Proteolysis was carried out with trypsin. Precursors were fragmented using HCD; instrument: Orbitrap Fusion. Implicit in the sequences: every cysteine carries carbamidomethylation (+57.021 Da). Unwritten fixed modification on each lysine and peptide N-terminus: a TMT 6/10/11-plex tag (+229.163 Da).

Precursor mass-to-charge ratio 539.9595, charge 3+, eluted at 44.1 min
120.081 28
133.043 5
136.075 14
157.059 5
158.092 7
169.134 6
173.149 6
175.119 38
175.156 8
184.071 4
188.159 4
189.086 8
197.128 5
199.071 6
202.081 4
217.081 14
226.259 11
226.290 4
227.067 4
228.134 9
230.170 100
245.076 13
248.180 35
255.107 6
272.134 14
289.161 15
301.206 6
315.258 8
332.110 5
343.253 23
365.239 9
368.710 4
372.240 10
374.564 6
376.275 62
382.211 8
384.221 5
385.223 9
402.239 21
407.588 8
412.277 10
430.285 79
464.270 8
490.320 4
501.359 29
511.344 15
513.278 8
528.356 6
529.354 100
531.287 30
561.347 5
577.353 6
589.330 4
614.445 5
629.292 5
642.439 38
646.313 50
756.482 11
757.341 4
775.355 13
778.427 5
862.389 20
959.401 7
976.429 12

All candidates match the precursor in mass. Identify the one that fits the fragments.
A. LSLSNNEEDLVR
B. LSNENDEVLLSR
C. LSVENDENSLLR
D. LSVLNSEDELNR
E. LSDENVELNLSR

D
Ion types: b and y; matched: 3 for A, 3 for B, 4 for C, 12 for D and 3 for E.

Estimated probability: 99%
Explained peaks:
529.354 → b3
230.170 → intact tag
430.285 → b2
646.313 → y5
175.119 → y1
642.439 → b4
531.287 → y4
501.359 → a3
343.253 → b1
862.389 → y7
289.161 → y2
511.344 → b3-H2O
217.081 → int SE
272.134 → y2-NH3
245.076 → int ED
775.355 → y6
976.429 → y8
756.482 → b5
412.277 → b2-H2O
385.223 → y3-NH3
228.134 → int LN
513.278 → y4-H2O
315.258 → a1
189.086 → int SE-CO
959.401 → y8-NH3
158.092 → y1-NH3
199.071 → int SE-H2O
629.292 → y5-NH3
614.445 → a4
332.110 → int SED
202.081 → int NS
227.067 → int ED-H2O
757.341 → y6-H2O
184.071 → int NS-H2O